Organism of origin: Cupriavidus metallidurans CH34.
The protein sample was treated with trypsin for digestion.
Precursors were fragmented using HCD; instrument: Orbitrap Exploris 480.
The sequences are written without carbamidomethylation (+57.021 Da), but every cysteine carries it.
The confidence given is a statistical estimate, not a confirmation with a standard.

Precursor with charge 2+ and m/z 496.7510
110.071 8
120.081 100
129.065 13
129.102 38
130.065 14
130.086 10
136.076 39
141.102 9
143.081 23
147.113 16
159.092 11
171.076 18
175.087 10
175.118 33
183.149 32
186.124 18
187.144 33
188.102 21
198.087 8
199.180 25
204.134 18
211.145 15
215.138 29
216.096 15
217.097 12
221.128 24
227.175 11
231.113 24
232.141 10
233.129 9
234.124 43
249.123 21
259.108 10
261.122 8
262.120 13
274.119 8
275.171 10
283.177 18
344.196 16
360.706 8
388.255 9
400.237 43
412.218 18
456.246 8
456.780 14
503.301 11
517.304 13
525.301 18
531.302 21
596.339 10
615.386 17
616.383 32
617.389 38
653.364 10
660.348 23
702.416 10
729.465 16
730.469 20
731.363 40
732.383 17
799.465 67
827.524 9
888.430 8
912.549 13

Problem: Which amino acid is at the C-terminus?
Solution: The residue is arginine (R).

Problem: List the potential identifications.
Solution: NFAEWLGR [0.99]

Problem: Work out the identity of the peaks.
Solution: y1 175.118, y2 232.141, y4 531.302, y5 660.348, b2 262.120, a2 234.124, immonium F 120.081, immonium W 159.092

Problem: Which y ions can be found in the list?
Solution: y1, y2, y4 and y5.

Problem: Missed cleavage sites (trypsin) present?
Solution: Count: 0.